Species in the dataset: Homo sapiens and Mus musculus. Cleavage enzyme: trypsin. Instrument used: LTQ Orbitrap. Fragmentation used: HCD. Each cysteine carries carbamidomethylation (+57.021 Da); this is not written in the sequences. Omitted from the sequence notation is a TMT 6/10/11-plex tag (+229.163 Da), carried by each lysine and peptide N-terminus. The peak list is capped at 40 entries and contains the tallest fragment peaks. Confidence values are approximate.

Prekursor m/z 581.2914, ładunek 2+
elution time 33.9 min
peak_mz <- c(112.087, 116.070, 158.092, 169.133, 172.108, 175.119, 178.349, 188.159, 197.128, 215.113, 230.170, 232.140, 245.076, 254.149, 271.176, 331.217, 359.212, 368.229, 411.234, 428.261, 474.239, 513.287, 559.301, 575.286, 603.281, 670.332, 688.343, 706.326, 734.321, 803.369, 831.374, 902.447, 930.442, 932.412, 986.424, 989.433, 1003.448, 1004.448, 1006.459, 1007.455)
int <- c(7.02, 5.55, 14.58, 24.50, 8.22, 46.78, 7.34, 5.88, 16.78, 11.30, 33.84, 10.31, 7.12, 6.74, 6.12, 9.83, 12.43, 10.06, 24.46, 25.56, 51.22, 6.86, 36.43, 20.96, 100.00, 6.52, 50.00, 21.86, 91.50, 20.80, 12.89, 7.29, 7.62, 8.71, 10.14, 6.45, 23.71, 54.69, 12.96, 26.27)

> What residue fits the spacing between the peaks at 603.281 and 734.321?
For a gap of 131.040, the match is methionine (M), with residue mass 131.040.

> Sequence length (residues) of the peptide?
8 residues.

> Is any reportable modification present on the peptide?
None to report.

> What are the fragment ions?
[(175.119, "y1"), (232.140, "y2"), (428.261, "y4"), (559.301, "y5"), (688.343, "y6"), (803.369, "y7"), (359.212, "b1"), (474.239, "b2"), (603.281, "b3"), (734.321, "b4"), (831.374, "b5"), (930.442, "b6"), (158.092, "y1-NH3"), (215.113, "y2-NH3"), (411.234, "y4-NH3"), (670.332, "y6-H2O"), (331.217, "a1"), (575.286, "a3"), (706.326, "a4"), (902.447, "a6"), (169.133, "PV-CO internal"), (197.128, "PV internal"), (245.076, "DE internal"), (254.149, "PVG internal"), (112.087, "imm R-NH3"), (230.170, "tag ion")]

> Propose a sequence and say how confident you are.
EDEMPVGR (secure)

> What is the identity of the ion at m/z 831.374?
At m/z 831.374 the ion is b5, which denotes the first 5 residues (EDEMP), charge 1+.